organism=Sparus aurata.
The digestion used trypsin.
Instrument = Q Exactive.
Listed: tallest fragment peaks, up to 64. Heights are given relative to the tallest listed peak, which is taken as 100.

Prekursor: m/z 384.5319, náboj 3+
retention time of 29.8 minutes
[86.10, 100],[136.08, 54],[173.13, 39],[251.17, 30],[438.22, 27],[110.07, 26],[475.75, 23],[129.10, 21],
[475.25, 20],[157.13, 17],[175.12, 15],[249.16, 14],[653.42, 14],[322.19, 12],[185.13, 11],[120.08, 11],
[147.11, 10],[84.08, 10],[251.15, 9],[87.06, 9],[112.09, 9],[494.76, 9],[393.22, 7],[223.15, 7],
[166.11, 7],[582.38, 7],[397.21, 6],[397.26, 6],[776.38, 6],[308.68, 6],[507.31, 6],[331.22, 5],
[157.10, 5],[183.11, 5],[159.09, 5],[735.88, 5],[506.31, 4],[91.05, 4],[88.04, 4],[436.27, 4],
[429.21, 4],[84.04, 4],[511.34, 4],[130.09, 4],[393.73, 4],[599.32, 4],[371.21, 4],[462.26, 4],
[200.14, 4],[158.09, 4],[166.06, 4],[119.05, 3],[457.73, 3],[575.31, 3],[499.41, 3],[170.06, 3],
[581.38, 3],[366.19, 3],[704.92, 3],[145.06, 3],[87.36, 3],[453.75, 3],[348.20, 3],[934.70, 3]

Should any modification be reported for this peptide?
No modification to report.

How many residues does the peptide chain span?
10 residues long.

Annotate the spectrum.
175.12 y1+, 251.17 y4++, 308.68 y5++, 366.19 y6++, 438.22 y8++, 494.76 y9++, 158.09 y1-NH3+, 371.21 y3-NH3+, 599.32 y5-NH3+, 429.21 y8-H2O++, 249.16 a2+, 145.06 int GS, 86.10 L/I immonium, 88.04 D immonium, 112.09 R-NH3 immonium, 136.08 Y immonium

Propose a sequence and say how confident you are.
1) YLGSDDLRGR, almost certain

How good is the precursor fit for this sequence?
Error +0.7 ppm vs. calculated m/z 384.5316.

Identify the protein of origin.
Urocanate hydratase (UROC1, A0A671W113), residues 240 to 249.

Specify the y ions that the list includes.
y1, y4, y5, y6, y8 and y9.